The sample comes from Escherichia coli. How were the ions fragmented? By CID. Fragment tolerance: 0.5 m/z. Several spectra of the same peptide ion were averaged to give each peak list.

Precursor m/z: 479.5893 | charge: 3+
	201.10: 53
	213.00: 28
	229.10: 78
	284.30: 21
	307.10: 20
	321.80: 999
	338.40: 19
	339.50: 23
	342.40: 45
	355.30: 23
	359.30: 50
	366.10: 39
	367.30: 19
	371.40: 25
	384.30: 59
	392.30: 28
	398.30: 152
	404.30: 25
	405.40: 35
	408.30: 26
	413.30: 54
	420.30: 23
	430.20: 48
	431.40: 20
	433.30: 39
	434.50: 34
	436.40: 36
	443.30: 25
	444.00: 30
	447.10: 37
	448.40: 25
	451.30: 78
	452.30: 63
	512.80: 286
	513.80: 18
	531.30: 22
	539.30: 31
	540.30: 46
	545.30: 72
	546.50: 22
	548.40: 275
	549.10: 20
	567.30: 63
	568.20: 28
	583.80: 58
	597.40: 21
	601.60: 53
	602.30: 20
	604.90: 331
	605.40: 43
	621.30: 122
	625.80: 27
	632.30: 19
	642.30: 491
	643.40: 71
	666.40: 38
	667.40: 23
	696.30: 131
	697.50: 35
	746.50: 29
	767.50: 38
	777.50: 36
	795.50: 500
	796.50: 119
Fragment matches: 229.10 (b2), 321.80 (y6²⁺), 359.30 (y3), 398.30 (b7²⁺), 413.30 (b4), 430.20 (y4), 512.80 (y9²⁺), 545.30 (y5), 548.40 (y10²⁺), 604.90 (y11²⁺), 642.30 (y6), 643.40 (y6+i), 696.30 (b6), 795.50 (b7), 796.50 (b7+i)
Call: DLLAPWVPDAPSR
ID confidence: very high, 99%
PTMs: none; Elemental formula: C66H101N17O19; Calculated mass: 1435.7460 Da; Intensity explained: 68%; Cleavages seen: 8 of 12; Source protein: UDP-N-acetylmuramoyl-L-alanyl-D-glutamate--2,6-diaminopimelate ligase (murE, P22188); Protein positions: 8-20